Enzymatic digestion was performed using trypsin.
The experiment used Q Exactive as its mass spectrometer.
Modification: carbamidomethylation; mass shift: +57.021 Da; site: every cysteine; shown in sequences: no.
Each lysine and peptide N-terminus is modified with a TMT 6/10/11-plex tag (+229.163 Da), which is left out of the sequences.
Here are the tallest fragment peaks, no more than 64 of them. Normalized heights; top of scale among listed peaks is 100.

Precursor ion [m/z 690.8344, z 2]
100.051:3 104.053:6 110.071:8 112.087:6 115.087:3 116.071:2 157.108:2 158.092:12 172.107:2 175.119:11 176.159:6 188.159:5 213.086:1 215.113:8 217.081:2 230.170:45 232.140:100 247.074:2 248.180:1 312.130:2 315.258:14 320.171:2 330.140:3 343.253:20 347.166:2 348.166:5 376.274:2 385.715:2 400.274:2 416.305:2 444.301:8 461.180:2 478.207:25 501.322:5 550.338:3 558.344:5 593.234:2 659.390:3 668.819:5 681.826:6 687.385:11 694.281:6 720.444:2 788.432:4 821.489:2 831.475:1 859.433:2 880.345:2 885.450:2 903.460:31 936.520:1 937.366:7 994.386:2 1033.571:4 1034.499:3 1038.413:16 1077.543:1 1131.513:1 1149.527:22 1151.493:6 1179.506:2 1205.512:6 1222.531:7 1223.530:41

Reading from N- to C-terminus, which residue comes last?
Arginine, i.e. R.

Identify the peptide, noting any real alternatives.
LTGGETDMDGR
ID confidence: high

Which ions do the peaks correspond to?
imm. M at 104.053, imm. R-NH3 at 112.087, y1-H2O at 157.108, y1-NH3 at 158.092, y1 at 175.119, y2-NH3 at 215.113, int TD at 217.081, intact tag at 230.170, y2 at 232.140, int DM at 247.074, a1 at 315.258, y3-NH3 at 330.140, b1 at 343.253, y3 at 347.166, a2 at 416.305, b2 at 444.301, y4-NH3 at 461.180, y4 at 478.207, b3 at 501.322, b4 at 558.344, y5 at 593.234, a5 at 659.390, p-H2O++ at 681.826, b5 at 687.385, y6 at 694.281, b6 at 788.432, y8 at 880.345, b7-H2O at 885.450, b7 at 903.460, y9 at 937.366, b8 at 1034.499, y10 at 1038.413, b9-H2O at 1131.513, b9 at 1149.527